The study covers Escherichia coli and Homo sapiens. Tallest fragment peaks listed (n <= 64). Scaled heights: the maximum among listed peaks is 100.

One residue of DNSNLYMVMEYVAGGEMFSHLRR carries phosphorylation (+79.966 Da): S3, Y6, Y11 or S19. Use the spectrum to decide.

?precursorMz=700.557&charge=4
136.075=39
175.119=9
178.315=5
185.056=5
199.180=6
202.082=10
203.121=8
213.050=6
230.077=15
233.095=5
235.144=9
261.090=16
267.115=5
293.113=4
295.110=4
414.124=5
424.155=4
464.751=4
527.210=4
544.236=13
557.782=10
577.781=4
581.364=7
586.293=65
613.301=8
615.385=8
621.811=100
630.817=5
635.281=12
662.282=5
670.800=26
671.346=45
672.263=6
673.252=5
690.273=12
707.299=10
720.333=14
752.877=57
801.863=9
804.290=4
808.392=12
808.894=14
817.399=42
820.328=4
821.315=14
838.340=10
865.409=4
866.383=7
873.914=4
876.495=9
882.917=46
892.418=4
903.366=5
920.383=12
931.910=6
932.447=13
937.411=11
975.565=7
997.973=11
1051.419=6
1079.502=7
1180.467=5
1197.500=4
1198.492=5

y10(2+) at 635.281, y11(2+) at 670.800 and y12(2+) at 720.333 will fit S19 but will not fit Y11. Ion(s) y10(2+) at 635.281, y11(2+) at 670.800 and y12(2+) at 720.333: match for S19, no match for Y6. Fits S19, not S3: b5 at 544.236, y11(2+) at 670.800 and y12(2+) at 720.333. So it is S19: DNSNLYMVMEYVAGGEMFS[Phospho]HLRR.

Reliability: firm, 99%
Peak labels: 175.119: y1 | 581.364: y4 | 635.281: y10(2+) | 670.800: y11(2+) | 720.333: y12(2+) | 801.863: y13(2+) | 866.383: y14(2+) | 931.910: y15(2+) | 230.077: b2 | 544.236: b5 | 707.299: b6 | 838.340: b7 | 937.411: b8 | 1197.500: b10 | 464.751: y7-H3PO4(2+) | 557.782: y9-H3PO4(2+) | 586.293: y10-H3PO4(2+) | 621.811: y11-H3PO4(2+) | 662.282: y11-NH3(2+) | 671.346: y12-H3PO4(2+) | 752.877: y13-H3PO4(2+) | 817.399: y14-H3PO4(2+) | 882.917: y15-H3PO4(2+) | 932.447: y16-H3PO4(2+) | 997.973: y17-H3PO4(2+) | 1079.502: y18-H3PO4(2+) | 213.050: b2-NH3 | 414.124: b4-NH3 | 527.210: b5-NH3 | 690.273: b6-NH3 | 820.328: b7-H2O | 821.315: b7-NH3 | 920.383: b8-NH3 | 1051.419: b9-NH3 | 1180.467: b10-NH3 | 202.082: a2 | 233.095: int. ME-CO | 261.090: int. ME | 267.115: int. YM-CO | 293.113: int. EY | 295.110: int. YM | 424.155: int. MEY | 136.075: imm. Y | 1198.492: b10 isotope